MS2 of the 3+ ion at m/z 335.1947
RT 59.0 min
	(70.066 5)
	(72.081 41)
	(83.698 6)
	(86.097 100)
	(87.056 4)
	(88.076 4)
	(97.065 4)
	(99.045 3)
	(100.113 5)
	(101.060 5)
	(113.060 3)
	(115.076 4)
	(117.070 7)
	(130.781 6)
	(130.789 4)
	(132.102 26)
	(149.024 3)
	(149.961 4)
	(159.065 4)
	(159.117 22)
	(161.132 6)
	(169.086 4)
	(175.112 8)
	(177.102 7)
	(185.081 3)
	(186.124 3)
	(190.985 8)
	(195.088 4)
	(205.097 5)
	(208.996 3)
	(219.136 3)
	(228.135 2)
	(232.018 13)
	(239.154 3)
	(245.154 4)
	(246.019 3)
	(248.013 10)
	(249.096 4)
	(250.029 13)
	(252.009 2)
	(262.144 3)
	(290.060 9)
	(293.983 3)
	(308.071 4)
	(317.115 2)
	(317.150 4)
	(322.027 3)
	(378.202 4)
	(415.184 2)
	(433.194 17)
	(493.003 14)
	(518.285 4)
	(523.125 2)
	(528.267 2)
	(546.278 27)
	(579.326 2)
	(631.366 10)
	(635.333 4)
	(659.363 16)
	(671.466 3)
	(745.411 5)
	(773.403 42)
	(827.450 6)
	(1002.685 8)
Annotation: [(72.081, "Imm-V"), (86.097, "Imm-L/I"), (87.056, "Imm-N"), (132.102, "y(1)"), (195.088, "b(2)"), (228.135, "int IN"), (378.202, "b(7)-H2O^2+"), (415.184, "b(4)-H2O"), (433.194, "b(4)"), (518.285, "a(5)"), (528.267, "b(5)-H2O"), (546.278, "b(5)"), (631.366, "a(6)"), (659.363, "b(6)"), (745.411, "a(7)"), (773.403, "b(7)")]
Peptide call: GHTHIINVL (0.99)
Formula: C45H74N14O12; Calculated mass: 1002.5611 Da; Bond coverage: 6 of 8; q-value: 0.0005; Order not shown by the fragments: G1-H2, T3-H4

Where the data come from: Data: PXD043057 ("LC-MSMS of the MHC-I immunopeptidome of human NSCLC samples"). Source organism: Homo sapiens. Sample details: material: lung tumor tissue; clinical group: non-small cell lung carcinoma; extract: MHC class I immunoprecipitation (W6/32), eluted peptides. No protease digestion was performed before the peptides were measured. The mass spectrometer was orbitrap.